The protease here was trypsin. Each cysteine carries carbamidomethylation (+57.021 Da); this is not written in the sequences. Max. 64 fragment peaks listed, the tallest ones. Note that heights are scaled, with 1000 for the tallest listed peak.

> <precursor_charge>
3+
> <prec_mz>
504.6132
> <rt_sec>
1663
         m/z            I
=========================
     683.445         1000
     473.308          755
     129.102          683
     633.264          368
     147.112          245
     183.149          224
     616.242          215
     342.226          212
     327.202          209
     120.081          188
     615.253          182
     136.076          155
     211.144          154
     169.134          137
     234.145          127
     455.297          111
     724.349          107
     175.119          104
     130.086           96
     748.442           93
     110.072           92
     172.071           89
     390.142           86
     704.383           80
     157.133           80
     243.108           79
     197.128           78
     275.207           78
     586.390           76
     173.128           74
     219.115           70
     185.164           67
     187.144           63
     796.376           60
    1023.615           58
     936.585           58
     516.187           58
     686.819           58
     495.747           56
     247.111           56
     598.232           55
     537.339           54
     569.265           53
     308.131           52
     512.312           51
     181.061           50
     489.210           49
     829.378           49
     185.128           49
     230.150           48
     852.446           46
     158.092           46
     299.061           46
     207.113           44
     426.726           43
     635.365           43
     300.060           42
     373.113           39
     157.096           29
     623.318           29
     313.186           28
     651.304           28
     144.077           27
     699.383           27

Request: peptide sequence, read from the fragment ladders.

The neutral mass of the precursor (m/z 504.6132, 3+) is 1510.818 Da.

y series, C-terminal end first, starting from the mass of water plus a proton (19.018):
y1 147.112: +128.094 = K
y2 275.207: +128.095 = K
y4 473.308: +198.101 = tentatively P + T, order unknown
y5 586.390: +113.082 = L/I
y6 683.445: +97.055 = P
y(n) 936.585: +253.140 = tentatively P + R, order unknown
y(n) 1023.615: +87.030 = S
From the final y ion to the whole peptide (MH+): 488.21 = residues not identified by this step

b-ion ladder, read starting at the N-terminus, from a single proton (1.007):
b2 172.071: +171.064 = tentatively G + N, order unknown
b3 243.108: +71.037 = A
b4 390.142: +147.034 = M(+15.99)
b5 489.210: +99.068 = V
b7 633.264: +144.054 = tentatively G + S, order unknown
b9 829.378: +196.114 = tentatively P + V, order unknown

Given the precursor mass, the b ion at 633.264 and the y ion at 936.585 break bonds that are 57.02 apart: G

These steps get as far as [171.064]AM[Oxidation]VSG[196.114]PL[198.101]KK, leaving the gaps open. I and L are not distinguished.

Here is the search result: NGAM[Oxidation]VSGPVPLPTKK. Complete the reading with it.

171.064 = NG (calculated 171.064)
196.114 = PV (calculated 196.121)
198.101 = PT (calculated 198.100)
Total: 1510.818 Da calculated, 1510.818 Da from the precursor.

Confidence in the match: 99%
Assigned peaks:
129.102,y1-H2O
130.086,y1-NH3
144.077,a2
147.112,y1
169.134,int(PV-CO)
172.071,b2
183.149,int(PL-CO)
197.128,int(PV)
211.144,int(PL)
219.115,int(M[Oxidation]V-CO)
230.150,int(TK)
243.108,b3
247.111,int(M[Oxidation]V)
275.207,y2
327.202,int(PTK)
342.226,y6++
373.113,b4-NH3
390.142,b4
455.297,y4-H2O
473.308,y4
489.210,b5
512.312,y10++
537.339,int(PLPTK)
569.265,b7-CH4SO
586.390,y5
615.253,b7-H2O
616.242,b7-NH3
633.264,b7
635.365,y12++
683.445,y6
829.378,b9
936.585,y9
1023.615,y10